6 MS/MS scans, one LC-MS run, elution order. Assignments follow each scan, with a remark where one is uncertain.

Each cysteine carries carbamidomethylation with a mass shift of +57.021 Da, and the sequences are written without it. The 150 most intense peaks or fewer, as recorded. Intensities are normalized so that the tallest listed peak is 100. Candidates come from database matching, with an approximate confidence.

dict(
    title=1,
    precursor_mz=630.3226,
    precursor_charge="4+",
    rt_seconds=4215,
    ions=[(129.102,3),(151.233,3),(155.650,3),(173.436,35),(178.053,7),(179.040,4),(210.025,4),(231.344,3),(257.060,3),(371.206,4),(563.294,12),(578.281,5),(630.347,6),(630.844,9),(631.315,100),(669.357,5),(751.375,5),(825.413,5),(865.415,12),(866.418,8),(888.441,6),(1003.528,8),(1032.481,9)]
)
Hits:
#1 KSPVHSLLTSSAEESVNSTPQYR via the M+1 peak | 60%
Labelled peaks: 563.294 y4, 865.415 y7, 866.418 y7 isotope, 751.375 y6, 669.357 b13++

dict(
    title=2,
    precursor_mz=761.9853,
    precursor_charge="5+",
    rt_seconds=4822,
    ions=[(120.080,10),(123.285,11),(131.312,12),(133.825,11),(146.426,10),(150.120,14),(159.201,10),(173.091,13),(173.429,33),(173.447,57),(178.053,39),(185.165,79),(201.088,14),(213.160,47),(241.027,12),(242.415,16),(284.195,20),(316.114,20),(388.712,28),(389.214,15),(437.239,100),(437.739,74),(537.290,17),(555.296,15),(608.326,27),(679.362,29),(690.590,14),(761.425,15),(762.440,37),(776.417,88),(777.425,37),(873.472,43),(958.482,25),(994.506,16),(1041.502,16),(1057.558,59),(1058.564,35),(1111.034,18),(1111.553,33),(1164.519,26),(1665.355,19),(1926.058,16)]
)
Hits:
#1 LVAEDSFAGPVLQEKPSASSPQHSAVDPSPPAAGHAPR via the M+1 peak | 60%
Labelled peaks: 437.239 y9++, 776.417 y8, 185.165 a2, 437.739 y9++ isotope, 1057.558 y11, 213.160 b2, 873.472 y9, 777.425 y8 isotope, 1058.564 y11 isotope, 1111.553 b22-NH3++, 679.362 y7, 388.712 y8++, 608.326 y6, 316.114 internal AED, 284.195 b3, 1111.034 y23++, 537.290 y5, 389.214 y8++ isotope, 201.088 internal AE, 173.091 internal AE-CO, 120.080 imm(F)

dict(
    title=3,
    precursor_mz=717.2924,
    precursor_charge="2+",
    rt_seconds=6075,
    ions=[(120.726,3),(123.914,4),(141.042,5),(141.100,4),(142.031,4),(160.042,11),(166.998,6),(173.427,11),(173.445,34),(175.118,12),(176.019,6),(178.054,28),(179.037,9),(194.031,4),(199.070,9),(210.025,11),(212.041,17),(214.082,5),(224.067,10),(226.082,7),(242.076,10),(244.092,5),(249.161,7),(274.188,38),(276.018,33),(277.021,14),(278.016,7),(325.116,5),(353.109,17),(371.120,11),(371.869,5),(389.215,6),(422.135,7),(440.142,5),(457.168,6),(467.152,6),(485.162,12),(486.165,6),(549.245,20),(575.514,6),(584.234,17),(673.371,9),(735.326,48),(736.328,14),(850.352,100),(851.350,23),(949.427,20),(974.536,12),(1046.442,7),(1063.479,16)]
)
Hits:
#1 GN[Ammonia-loss]SENVDWCDVR | 70%
Labelled peaks: 850.352 y6, 735.326 y5, 274.188 y2, 851.350 y6 isotope, 549.245 y4, 949.427 y7, 584.234 b6, 353.109 b4-H2O, 736.328 y5 isotope, 175.118 y1, 485.162 b5, 371.120 b4, 242.076 b3, 224.067 b3-H2O, 1046.442 y8-NH3, 226.082 internal EN-H2O, 467.152 b5-H2O, 389.215 y3, 486.165 b5 isotope, 457.168 a5, 214.082 a3, 244.092 internal EN

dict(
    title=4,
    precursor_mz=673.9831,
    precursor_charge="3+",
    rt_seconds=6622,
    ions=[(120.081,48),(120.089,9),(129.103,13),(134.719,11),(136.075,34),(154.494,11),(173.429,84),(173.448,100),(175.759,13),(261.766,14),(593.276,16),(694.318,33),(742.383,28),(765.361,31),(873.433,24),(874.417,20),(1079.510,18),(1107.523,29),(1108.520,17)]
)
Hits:
#1 VLRDEEMYAFATAEMSR via the M+1 peak | 90%
Stretches of unproven order: V1-E6, M7-A9, A13-R17
Labelled peaks: 120.081 imm(F), 136.075 imm(Y), 694.318 y6, 765.361 y7, 1107.523 b9, 742.383 b6, 1108.520 b9 isotope, 593.276 y5

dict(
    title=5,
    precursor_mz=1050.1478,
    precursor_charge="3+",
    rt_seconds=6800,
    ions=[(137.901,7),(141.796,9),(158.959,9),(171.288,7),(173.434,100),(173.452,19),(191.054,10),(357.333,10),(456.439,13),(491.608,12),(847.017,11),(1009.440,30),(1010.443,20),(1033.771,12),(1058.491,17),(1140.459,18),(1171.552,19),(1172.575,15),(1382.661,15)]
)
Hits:
#1 MRPSLPCSELPNPQEATVMPAMSESEMK via the M+1 peak | 60%
Labelled peaks: 1009.440 y9, 1010.443 y9 isotope, 1171.552 b10, 1140.459 y10, 1058.491 b9, 1382.661 b12

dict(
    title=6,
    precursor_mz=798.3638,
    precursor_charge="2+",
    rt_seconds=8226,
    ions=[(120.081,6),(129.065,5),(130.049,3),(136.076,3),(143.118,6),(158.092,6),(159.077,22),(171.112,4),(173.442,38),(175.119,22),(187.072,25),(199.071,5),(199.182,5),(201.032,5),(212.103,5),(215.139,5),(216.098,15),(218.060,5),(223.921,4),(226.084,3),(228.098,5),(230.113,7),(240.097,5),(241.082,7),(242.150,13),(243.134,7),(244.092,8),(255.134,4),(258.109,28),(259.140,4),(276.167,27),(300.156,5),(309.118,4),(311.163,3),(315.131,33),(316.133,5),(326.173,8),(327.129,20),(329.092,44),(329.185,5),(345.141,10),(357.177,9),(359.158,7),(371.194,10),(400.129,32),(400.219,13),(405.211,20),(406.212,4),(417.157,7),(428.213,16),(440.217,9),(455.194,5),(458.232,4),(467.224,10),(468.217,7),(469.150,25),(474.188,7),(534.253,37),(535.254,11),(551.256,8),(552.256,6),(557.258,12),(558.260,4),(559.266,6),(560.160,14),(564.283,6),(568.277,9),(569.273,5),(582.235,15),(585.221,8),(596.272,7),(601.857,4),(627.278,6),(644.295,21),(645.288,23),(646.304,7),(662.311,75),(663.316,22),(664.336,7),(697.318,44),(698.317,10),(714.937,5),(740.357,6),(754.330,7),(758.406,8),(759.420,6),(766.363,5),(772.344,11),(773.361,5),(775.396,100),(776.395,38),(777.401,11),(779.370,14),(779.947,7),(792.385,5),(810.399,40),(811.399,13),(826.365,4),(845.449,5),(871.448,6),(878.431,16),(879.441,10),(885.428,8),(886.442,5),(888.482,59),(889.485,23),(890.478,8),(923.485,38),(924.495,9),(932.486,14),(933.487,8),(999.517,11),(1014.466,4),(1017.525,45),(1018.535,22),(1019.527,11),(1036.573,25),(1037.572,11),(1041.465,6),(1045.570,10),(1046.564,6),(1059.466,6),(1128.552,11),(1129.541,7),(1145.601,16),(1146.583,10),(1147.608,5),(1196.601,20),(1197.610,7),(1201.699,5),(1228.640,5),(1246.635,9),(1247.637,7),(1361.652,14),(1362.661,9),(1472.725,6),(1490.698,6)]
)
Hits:
#1 CGQ[Ammonia-loss]ACLLLTEYER | 75%
Labelled peaks: 329.092 b3, 697.318 y5, 810.399 y6, 923.485 y7, 400.129 b4, 1036.573 y8, 175.119 y1, 1196.601 y9, 1361.652 y11-NH3, 560.160 b5, 811.399 y6 isotope, 1037.572 y8 isotope, 467.224 y3, 698.317 y5 isotope, 1362.661 y11-NH3 isotope, 924.495 y7 isotope, 596.272 y4, 1197.610 y9 isotope, 158.092 y1-NH3, 218.060 b2, 792.385 y6-H2O, 240.097 internal GQ[Ammonia-loss]A, 136.076 imm(Y)

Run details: Source species: Mus musculus. Immunoprecipitation of SLX/SLXL1 from mouse testis lysate followed by mass spectrometry. Testes from wild type, Slx knockout, Slxl1 knockout and double knockout males were compared to identify interacting proteins. Sample details: material: testis lysate; treatment: SLX/SLXL1 antibody immunoprecipitation. Proteolysis: trypsin. Acquired with HCD fragmentation.